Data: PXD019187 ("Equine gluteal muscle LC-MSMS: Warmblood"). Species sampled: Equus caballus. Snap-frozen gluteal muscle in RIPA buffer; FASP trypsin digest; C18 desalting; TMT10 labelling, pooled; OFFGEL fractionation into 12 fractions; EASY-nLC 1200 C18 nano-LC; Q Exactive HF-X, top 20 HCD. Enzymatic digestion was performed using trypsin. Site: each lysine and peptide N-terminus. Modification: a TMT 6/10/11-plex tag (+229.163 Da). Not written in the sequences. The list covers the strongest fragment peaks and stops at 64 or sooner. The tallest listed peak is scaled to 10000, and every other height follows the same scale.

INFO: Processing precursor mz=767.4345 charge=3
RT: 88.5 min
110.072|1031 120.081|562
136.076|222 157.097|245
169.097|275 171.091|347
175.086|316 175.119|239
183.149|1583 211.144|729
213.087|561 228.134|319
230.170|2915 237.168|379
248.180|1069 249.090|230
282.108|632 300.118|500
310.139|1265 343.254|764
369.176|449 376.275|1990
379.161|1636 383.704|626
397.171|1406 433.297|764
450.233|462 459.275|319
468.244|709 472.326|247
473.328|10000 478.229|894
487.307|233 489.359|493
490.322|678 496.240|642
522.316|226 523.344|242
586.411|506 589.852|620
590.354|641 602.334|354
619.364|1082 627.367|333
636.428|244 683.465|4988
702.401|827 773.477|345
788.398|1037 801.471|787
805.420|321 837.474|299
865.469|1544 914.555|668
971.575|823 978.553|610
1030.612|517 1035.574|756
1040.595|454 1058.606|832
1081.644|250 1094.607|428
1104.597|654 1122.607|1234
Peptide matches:
1. LFEM[+15.9949]VLGSPPDSVPLPK (high, 99%)
Mods: oxidation on M4
Molecular formula: C101[13C]8H176N20[15N]2O29S
Theoretical neutral mass: 2299.2903 Da
Mass error: -3.8 ppm
Matched intensity: 73%
Source protein: MICOS complex subunit MIC60 (IMMT, F6R6Y0)
Position in protein: 85-101
Protein's organism: Equus caballus
Neutral mass: 2299.282 Da
Marked peaks: immonium F at 120.081, int(PL-CO) at 183.149, int(PL) at 211.144, int(PD) at 213.087, cleaved tag at 230.170, y2 2+ at 237.168, int(PDS-H2O) at 282.108, int(PDS) at 300.118, int(PPD) at 310.139, b1 at 343.254, y1 at 376.275, int(SPPD) at 397.171, y2 at 473.328, b2 at 490.322, int(PPDSV) at 496.240, y3 at 586.411, y9 2+ at 589.852, y9 2+ M+1 at 590.354, b3 at 619.364, y4 at 683.465, b4-CH4SO at 702.401, b5-CH4SO at 801.471, a5 at 837.474, b5 at 865.469, b6-CH4SO at 914.555, b7-CH4SO at 971.575, b6 at 978.553, b7 at 1035.574, b8-CH4SO at 1058.606, y8 at 1081.644, a8 at 1094.607, b8-H2O at 1104.597, b8 at 1122.607